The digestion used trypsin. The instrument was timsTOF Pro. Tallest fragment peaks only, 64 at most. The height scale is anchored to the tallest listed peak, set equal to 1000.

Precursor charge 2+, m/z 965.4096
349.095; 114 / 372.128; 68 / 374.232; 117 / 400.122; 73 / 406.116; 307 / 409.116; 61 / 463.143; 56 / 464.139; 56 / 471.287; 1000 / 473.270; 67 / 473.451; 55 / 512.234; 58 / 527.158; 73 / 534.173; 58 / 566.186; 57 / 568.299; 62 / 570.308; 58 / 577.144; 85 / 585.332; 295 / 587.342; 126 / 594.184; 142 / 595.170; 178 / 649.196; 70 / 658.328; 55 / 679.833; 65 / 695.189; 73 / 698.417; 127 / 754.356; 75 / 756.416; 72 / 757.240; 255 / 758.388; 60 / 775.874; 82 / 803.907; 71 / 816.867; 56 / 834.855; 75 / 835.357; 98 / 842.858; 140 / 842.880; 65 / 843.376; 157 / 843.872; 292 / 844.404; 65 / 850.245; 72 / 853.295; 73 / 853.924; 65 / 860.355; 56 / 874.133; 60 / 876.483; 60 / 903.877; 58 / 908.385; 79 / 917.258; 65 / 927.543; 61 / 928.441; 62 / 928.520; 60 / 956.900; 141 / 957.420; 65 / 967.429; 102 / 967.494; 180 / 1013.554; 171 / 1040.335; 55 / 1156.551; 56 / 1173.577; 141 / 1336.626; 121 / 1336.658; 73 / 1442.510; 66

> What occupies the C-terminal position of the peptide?
Lysine, i.e. K.

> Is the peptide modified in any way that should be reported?
Yes. Modification list: carbamidomethylation on C3 and carbamidomethylation on C7.

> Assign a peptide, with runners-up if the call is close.
1) NMC[+57.0215]GMYC[+57.0215]SDLLNPNLK	99%

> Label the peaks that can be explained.
349.095 is MC[+57.0215]G internal; 374.232 is y3; 406.116 is b3; 463.143 is b4; 471.287 is y4; 566.186 is a5; 568.299 is y5-NH3; 577.144 is b5-NH3; 585.332 is y5; 594.184 is b5; 698.417 is y6; 754.356 is y13-NH3^2; 757.240 is b6; 842.880 is y14^2; 908.385 is y15^2; 917.258 is b7; 956.900 is precursor-NH3^2; 1013.554 is y9; 1156.551 is y10-NH3; 1173.577 is y10; 1336.658 is y11; 1442.510 is b12-NH3

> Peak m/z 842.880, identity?
The peak at m/z 842.880 belongs to y14^2, i.e. the last 14 residues (CGMYCSDLLNPNLK), charge 2+.